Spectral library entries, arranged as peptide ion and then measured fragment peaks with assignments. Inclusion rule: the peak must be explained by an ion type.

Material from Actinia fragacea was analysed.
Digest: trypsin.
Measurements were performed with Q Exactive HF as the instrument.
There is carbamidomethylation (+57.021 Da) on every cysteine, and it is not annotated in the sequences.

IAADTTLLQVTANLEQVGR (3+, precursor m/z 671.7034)
101.071 (0.214) "Q immonium"; 145.096 (0.064) "TA-CO internal"; 157.133 (0.365) "a2"; 173.092 (0.060) "TA internal"; 175.119 (0.077) "y1"; 185.128 (0.469) "b2";
186.087 (0.045) "AN internal"; 200.139 (0.120) "QV-CO internal"; 215.138 (0.065) "TL internal"; 228.133 (0.101) "QV internal"; 232.140 (0.285) "y2"; 242.149 (0.183) "LQ internal";
256.164 (0.096) "b3"; 287.134 (0.063) "TAN internal"; 331.207 (0.165) "y3"; 371.191 (0.097) "b4"; 431.211 (0.067) "DTTL internal"; 459.265 (0.298) "y4";
555.273 (0.241) "b6-H2O"; 570.298 (0.058) "y5-H2O"; 573.285 (0.246) "b6"; 588.307 (0.642) "y5"; 598.819 (0.056) "y11-H2O++"; 668.359 (0.230) "b7-H2O";
686.369 (0.429) "b7"; 701.391 (0.315) "y6"; 781.441 (0.061) "b8-H2O"; 798.407 (0.115) "y7-NH3"; 799.459 (0.123) "b8"; 815.434 (0.862) "y7";
869.443 (0.090) "y8-NH3"; 886.470 (0.627) "y8"; 909.497 (0.052) "b9-H2O"; 927.514 (0.139) "b9"; 970.490 (0.202) "y9-NH3"; 987.518 (1.000) "y9";
1026.570 (0.047) "b10"; 1069.563 (0.085) "y10-NH3"; 1086.587 (0.464) "y10"; 1197.620 (0.086) "y11-NH3"; 1214.645 (0.209) "y11"; 1310.699 (0.053) "y12-NH3";
1327.722 (0.091) "y12"
Estimated probability: 99%